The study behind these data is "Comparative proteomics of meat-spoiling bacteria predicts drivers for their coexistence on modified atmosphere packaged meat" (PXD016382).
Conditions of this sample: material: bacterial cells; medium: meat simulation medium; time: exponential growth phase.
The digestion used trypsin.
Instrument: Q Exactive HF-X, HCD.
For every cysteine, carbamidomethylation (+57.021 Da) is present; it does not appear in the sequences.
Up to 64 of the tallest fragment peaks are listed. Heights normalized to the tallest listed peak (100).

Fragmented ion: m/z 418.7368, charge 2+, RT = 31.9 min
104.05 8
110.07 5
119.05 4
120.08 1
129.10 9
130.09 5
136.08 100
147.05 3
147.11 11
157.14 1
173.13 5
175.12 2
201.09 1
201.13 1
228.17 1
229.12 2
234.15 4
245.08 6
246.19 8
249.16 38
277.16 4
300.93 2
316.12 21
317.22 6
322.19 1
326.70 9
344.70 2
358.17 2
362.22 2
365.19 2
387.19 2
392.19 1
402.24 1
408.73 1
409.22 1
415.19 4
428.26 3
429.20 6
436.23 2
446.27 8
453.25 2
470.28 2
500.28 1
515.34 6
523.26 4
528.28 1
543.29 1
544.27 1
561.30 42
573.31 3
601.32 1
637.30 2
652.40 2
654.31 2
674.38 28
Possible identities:
1) YLNEAVK | firm
PTMs: none; Molecular formula: C38H61N9O12; Precursor error: +18.0 ppm; Protein: Sugar-binding domain-containing protein (KII88_05225, A0AB35FZ24); Species: Leuconostoc gelidum; Measured neutral mass: 835.459 Da; Residues the ladder does not order: Y1-L2
Labelled peaks:
y1: 147.11
y2: 246.19
y3: 317.22
y4: 446.27
b2: 277.16
y1-H2O: 129.10
y1-NH3: 130.09
y2-H2O: 228.17
y4-H2O: 428.26
y5-NH3: 543.29
a2: 249.16
int. EA: 201.09
Y immonium: 136.08